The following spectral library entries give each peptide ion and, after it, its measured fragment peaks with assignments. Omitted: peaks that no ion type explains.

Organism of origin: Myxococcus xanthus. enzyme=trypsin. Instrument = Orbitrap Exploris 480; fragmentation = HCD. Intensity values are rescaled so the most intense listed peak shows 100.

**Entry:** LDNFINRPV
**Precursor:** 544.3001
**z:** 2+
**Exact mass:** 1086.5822
mz	Relative	ion
343.161	41	b3
485.284	100	y4
535.293	19	p-18^2
745.436	61	y6
859.480	87	y7
974.505	61	y8
Confidence in the match: 98%

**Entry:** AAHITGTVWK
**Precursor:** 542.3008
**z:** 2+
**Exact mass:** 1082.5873
mz	Relative	ion
251.150	17	int HI
252.149	3	a3
262.130	19	b3-18
280.141	94	b3
286.155	2	int VW
315.181	5	y2-18
316.166	9	y2-17
322.188	3	int AHI
333.192	52	y2
359.194	4	int TGTV
365.230	8	a4
393.225	22	b4
432.262	5	y3
462.258	6	y8-18^2
469.249	2	b9^2
471.264	100	y8^2
476.263	3	b5-18
494.273	9	b5
506.783	16	y9^2
533.296	8	p-18^2
551.294	4	b6
590.331	14	y5
634.332	13	b7-18
652.342	12	b7
673.370	3	y6-18
691.378	67	y6
723.416	3	a8
733.399	23	b8-18
751.410	15	b8
786.454	2	y7-18
804.462	60	y7
909.491	2	a9
937.489	9	b9
941.520	7	y8
Confidence in the match: 99%